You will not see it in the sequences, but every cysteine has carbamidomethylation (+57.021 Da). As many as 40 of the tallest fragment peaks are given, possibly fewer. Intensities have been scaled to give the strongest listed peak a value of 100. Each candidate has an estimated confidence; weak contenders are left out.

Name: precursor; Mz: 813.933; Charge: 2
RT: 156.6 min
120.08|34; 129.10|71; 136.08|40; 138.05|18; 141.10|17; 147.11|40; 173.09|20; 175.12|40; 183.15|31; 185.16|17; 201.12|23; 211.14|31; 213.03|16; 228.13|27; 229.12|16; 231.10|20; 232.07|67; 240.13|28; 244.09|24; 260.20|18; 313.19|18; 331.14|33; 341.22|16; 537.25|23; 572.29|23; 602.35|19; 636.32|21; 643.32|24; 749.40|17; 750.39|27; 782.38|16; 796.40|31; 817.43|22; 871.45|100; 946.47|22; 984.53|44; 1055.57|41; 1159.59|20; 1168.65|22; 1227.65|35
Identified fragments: y1 (147.11); y2 (260.20); y5 (602.35); y8 (871.45); y9 (984.53); y10 (1055.57); y11 (1168.65); b2 (232.07); b3 (331.14); b6 (643.32); y1-H2O (129.10); b8-NH3 (796.40); internal QLA (313.19); internal VQL (341.22)
Rank 1: ACVQLALGPDNEVLK [near certain]
Mods: only the fixed ones | Formula: C70H119N19O23S | Explained intensity: 46% | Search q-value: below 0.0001 | Source protein: Aspartate aminotransferase, mitochondrial (got2a, Q7SYK7) | Position in protein: 106-120

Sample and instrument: Derived from Danio rerio. Conditions of this sample: material: whole brain homogenate. Protease used: trypsin. Which instrument? Q Exactive.